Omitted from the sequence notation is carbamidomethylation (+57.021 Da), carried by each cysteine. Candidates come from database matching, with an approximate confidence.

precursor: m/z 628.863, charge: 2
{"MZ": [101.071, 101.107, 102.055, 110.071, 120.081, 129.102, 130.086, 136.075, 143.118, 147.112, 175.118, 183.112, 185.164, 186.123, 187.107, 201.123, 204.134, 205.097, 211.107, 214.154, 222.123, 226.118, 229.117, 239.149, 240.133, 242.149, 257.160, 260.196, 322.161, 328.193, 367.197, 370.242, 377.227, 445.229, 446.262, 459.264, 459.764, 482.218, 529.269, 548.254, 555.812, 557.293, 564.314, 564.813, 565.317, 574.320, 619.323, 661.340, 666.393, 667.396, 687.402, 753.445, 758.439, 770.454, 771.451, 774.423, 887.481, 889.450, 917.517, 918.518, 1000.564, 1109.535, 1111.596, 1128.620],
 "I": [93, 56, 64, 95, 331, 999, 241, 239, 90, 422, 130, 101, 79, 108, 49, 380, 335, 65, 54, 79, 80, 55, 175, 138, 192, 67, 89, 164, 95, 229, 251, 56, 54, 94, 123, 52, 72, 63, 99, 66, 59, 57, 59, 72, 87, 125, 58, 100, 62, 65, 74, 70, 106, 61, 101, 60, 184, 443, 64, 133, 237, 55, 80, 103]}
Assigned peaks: y1 (147.112), y2 (260.196), y4 (446.262), y5 (574.320), y6 (687.402), y7 (758.439), y8 (887.481), y9 (1000.564), y10 (1128.620), y10++ (564.813), b2 (257.160), b3 (370.242), b10++ (555.812), y1-H2O (129.102), y1-NH3 (130.086), y5-NH3 (557.293), y10-NH3 (1111.596), b2-H2O (239.149), b2-NH3 (240.133), a1 (101.107), imm Q (101.071), imm E (102.055), y10++ isotope (565.317)
Leading candidate: KQIEALQGELK
Estimated confidence: very strong
Alternative assignments: none close
Elemental formula: C55H97N15O18
Theoretical neutral mass: 1255.7136 Da
Protein match: Early endosome antigen 1 (EEA1, Q15075)
Protein positions: 973-983
Protein's organism: Homo sapiens
Measured neutral mass: 1255.711 Da
Stretches of unproven order: G8-E9

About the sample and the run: The biological material was derived from Homo sapiens. The sample: run type: fraction series; strain: MHCC97H; material: cells; health: hepatocellular carcinoma; method: Q Exactive, data-dependent LC-MS/MS. MS2 fragmentation method: HCD.